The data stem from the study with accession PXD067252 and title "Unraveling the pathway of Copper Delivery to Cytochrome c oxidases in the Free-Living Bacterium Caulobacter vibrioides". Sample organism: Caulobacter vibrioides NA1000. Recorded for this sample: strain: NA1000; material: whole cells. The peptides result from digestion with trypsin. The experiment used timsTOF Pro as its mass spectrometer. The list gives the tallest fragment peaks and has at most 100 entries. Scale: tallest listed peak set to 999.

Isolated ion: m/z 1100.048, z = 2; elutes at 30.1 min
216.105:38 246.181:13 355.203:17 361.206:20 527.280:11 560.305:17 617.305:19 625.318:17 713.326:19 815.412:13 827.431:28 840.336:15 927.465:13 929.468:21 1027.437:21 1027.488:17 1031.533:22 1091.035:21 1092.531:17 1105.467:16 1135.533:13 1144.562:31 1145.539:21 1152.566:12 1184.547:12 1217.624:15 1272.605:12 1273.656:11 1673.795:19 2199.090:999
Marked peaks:
- p, 2199.090
- y12, 1144.562
- y10, 929.468
- p-H2O 2+, 1091.035
- y3, 361.206
- y6, 560.305
- b4, 355.203
- y9, 815.412
- y2, 246.181
- b10, 927.465
- b13-NH3, 1152.566
- y14, 1272.605
- b6, 527.280
Shortlist: {"PTVGATADITGANTNPASAGADVK": 0.90}
Modifications: none; Formula: C91H151N27O36; Matched intensity: 79%; Bonds covered: 9 of 23; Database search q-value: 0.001; Protein match: Type I secretion outer membrane protein rsaFb (rsaFb, A0A0H3C7S5); Position in protein: 70-93; Precursor neutral mass: 2198.081 Da; Order not fixed by the main ion series: P1-G4, A5-T6, A7-T10, G11-A12, N13-T14, P16-S18, A19-A21, V23-K24